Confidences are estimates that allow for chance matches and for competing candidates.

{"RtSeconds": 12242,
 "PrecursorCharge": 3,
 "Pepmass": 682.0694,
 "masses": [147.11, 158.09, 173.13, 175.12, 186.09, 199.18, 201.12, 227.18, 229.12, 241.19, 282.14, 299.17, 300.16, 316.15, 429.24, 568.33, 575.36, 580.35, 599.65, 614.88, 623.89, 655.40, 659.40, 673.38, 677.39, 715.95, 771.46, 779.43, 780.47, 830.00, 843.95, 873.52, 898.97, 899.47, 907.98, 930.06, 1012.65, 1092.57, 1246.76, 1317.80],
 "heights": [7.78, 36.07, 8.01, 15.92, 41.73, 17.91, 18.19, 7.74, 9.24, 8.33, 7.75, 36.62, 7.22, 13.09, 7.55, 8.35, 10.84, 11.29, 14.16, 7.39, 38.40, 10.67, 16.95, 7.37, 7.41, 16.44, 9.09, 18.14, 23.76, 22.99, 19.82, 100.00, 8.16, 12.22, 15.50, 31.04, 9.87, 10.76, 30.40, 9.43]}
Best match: NAISVEIAPHGLLQ(+0.98)AILKR - 90%
Calculated monoisotopic mass: 2043.1841 Da
Cleavages seen: 10 of 18
Ions assigned:
a2	158.09
int(IS-CO)	173.13
y1	175.12
b2	186.09
int(LL-CO)	199.18
int(IS)	201.12
int(LL)	227.18
int(VE)	229.12
b3-NH3	282.14
b3	299.17
int(SVE)	316.15
int(ISVE)	429.24
y10^2	575.36
y11^2	623.89
y12^2	659.40
y13^2	715.95
y14-H2O^2	771.46
y14^2	780.47
y15^2	830.00
y16^2	873.52
y17^2	930.06
y9	1012.65
y11	1246.76
y12	1317.80

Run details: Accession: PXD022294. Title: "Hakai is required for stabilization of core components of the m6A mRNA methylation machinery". The biological source of the sample is Drosophila melanogaster. The sample: strain: S2R+; material: cells; genotype: control knockdown (lacZ dsRNA). Protein cleavage by trypsin. Tandem mass spectra were obtained on Q Exactive Plus by means of HCD fragmentation.